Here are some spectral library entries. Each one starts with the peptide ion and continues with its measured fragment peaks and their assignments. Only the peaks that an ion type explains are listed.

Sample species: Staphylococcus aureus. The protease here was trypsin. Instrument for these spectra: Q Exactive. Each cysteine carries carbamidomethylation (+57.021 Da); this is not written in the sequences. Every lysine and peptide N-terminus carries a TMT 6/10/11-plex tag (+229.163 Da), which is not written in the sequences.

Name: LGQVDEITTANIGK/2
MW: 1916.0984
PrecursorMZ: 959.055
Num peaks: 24
230.170 100 whole tag
315.259 16 a1
343.254 23 b1
376.276 20 y1
400.276 12 b2
433.297 40 y2
500.339 8 a3
528.334 25 b3
546.381 14 y3
599.407 5 a4
627.403 9 b4
660.423 13 y4
731.460 10 y5
742.430 27 b5
832.510 8 y6
871.471 20 b6
933.555 10 y7
984.555 8 b7
1046.641 4 y8
1085.597 3 b8
1158.664 3 y9-NH3
1175.683 4 y9
1290.712 3 y10
1371.727 4 b11
Confidence in the match: 99%

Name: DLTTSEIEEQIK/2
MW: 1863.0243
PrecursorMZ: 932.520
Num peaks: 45
230.170 91 whole tag
345.196 99 b1
376.275 100 y1
387.151 4 int. EEQ
430.286 24 a2
458.280 48 b2
489.359 45 y2
531.333 10 a3
541.318 6 b3-H2O
559.328 47 b3
599.407 3 y3-H2O
600.391 10 y3-NH3
617.417 42 y3
632.380 7 a4
642.365 9 b4-H2O
660.375 27 b4
719.414 6 a5
728.450 6 y4-H2O
729.395 9 b5-H2O
746.460 40 y4
747.407 24 b5
848.455 18 a6
857.494 5 y5-H2O
858.436 14 b6-H2O
875.503 40 y5
876.449 84 b6
961.538 7 a7
988.587 35 y6
989.533 45 b7
1090.583 4 a8
1100.565 4 b8-H2O
1117.631 14 y7
1118.576 44 b8
1204.661 30 y8
1219.625 6 a9
1229.610 4 b9-H2O
1247.619 42 b9
1305.707 33 y9
1347.684 9 a10
1357.667 5 b10-H2O
1375.678 46 b10
1388.749 4 y10-H2O
1406.755 29 y10
1488.762 22 b11
1519.838 21 y11
Confidence in the match: 99%